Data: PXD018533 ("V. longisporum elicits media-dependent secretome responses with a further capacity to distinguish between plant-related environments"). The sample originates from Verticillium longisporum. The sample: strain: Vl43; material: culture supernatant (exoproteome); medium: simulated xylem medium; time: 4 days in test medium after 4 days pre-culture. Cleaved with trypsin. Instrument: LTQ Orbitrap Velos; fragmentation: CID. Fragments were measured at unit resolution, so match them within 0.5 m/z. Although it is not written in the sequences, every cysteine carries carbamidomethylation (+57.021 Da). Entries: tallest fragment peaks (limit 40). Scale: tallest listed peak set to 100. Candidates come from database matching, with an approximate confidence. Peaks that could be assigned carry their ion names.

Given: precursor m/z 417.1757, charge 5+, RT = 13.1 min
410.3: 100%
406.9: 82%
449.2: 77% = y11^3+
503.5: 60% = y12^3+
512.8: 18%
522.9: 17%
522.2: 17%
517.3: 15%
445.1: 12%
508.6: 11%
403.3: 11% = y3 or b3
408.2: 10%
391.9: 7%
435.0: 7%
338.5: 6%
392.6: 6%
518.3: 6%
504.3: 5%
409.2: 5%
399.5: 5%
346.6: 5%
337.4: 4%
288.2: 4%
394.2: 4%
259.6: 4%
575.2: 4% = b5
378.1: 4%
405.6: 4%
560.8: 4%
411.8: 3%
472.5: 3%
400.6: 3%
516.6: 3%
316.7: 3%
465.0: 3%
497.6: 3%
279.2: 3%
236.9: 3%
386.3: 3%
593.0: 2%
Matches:
* QCNDGYSHHDVHNDQQK, 98%
Modifications: only the fixed ones
Formula: C83H120N30O32S
Error: +0.7 ppm
Backbone bonds with an ion: 2 of 16
Neutral mass: 2080.842 Da